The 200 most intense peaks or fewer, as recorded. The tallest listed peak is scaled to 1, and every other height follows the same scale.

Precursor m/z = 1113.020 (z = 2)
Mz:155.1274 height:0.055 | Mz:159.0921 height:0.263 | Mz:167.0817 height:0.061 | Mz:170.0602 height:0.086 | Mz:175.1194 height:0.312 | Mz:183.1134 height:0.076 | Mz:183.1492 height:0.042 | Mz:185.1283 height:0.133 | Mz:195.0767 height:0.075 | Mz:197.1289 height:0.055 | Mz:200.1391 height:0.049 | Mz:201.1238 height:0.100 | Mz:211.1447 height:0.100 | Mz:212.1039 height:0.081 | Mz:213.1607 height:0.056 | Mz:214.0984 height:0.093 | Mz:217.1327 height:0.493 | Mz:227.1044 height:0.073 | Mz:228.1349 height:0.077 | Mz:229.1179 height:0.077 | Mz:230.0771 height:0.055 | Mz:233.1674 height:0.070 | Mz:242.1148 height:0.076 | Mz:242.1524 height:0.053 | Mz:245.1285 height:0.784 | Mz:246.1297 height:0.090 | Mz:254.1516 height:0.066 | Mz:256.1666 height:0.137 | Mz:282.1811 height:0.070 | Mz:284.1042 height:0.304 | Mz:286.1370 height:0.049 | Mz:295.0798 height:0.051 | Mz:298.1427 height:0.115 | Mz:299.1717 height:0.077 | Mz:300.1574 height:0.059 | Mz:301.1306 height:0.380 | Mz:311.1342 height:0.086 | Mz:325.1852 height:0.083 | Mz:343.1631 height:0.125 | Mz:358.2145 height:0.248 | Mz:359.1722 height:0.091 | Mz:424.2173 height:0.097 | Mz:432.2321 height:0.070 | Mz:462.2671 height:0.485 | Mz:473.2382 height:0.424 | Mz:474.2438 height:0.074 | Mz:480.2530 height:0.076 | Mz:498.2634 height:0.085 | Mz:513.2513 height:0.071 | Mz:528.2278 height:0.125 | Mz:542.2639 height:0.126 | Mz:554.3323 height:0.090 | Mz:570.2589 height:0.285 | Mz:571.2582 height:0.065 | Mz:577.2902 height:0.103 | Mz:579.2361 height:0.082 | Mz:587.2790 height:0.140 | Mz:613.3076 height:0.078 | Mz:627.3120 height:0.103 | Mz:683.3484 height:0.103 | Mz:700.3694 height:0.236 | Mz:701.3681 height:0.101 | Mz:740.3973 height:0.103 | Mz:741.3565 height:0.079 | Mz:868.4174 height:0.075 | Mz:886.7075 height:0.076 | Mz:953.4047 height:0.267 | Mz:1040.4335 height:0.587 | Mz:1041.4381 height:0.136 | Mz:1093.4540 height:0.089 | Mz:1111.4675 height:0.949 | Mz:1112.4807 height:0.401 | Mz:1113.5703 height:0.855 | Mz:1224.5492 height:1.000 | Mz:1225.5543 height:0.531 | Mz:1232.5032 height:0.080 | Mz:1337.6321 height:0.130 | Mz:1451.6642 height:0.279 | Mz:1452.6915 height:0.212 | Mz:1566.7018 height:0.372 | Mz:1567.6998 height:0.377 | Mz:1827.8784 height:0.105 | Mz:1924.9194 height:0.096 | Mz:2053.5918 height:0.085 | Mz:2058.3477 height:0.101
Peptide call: WNPFIDNIIASC(+57.02)SEDTSVR selected as M+1
ID confidence: 0.90
Runners-up: none
Intensity explained: 47%
Bond coverage: 10 of 18
Taxon: Homo sapiens
Neutral mass: 2224.025 Da (M+1 peak)
Ion assignments: 175.12 y1, 462.27 y4, 577.29 y5, 953.40 y8, 1040.43 y9, 1224.55 y11, 1337.63 y12, 1451.66 y13, 1566.70 y14, 301.13 b2, 1093.45 y10-H2O, 284.10 b2-NH3, 528.23 b4-NH3, 343.16 internal IDN, 358.21 internal PFI, 359.17 internal NPF, 473.24 internal PFID, 587.28 internal PFIDN, 700.37 internal PFIDNI, 159.09 Imm-W, 474.24 internal PFID M+1, 701.37 internal PFIDNI M+1, 1041.44 y9 M+1, 1225.55 y11 M+1, 1567.70 y14 M+1

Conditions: Organism of origin: Homo sapiens. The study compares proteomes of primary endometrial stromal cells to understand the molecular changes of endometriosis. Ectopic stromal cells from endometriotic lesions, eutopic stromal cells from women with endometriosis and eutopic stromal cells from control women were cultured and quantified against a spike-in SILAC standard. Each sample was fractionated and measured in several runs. Experimental condition: material: eutopic endometrial stromal cells; method: SILAC spike-in standard, Q Exactive LC-MS/MS. Cleavage enzyme: trypsin. Precursor fragmentation: HCD.